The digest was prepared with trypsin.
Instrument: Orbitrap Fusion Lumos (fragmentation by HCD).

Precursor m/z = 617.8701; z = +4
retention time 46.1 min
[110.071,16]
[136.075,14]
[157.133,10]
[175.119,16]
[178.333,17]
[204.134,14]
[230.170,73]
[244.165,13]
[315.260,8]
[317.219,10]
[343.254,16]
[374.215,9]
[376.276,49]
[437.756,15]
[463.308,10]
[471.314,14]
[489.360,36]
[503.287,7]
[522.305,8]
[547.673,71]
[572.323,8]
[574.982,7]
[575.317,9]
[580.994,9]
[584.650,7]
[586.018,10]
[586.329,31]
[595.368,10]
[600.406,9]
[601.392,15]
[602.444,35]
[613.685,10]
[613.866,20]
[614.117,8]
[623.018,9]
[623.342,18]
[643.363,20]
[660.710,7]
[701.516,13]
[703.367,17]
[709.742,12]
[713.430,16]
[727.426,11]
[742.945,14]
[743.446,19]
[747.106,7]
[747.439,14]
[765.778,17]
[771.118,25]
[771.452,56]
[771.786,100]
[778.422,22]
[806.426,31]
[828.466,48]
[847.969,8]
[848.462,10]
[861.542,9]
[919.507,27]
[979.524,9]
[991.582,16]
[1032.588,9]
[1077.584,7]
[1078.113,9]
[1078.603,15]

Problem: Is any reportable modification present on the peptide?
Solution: Yes - a TMT 6/10/11-plex tag on the N-terminus, a TMT 6/10/11-plex tag on K6, carbamidomethylation on C10 and a TMT 6/10/11-plex tag on K14.

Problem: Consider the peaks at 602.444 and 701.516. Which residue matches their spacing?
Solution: The difference is 99.072, which corresponds to valine (V), residue mass 99.068.

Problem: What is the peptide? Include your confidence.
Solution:
#1 [+229.1629]-LQLEDK[+229.1629]REHC[+57.0215]VLLK[+229.1629] | 0.99

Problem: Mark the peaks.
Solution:
imm(H) 110.071
intact tag 230.170
a1 315.260
b1 343.254
y1 376.276
b2 471.314
y2 489.360
y9^3 547.673
y10^3 586.018
y3 602.444
b11^3 623.018
b12^3 660.710
y4 701.516
b4 713.430
b8-NH3^2 727.426
b5 828.466
y5 861.542

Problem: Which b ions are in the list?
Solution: b1, b2, b4, b5, b11 and b12.

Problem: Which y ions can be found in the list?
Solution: y1, y2, y3, y4, y5, y9 and y10.

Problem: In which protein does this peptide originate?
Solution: Methionine synthase reductase (MTRR, Q9UBK8), residues 331 to 344.

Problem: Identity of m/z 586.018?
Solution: The ion observed at m/z 586.018 is y10^3. It represents the last 10 residues (DKREHCVLLK), charge 3+.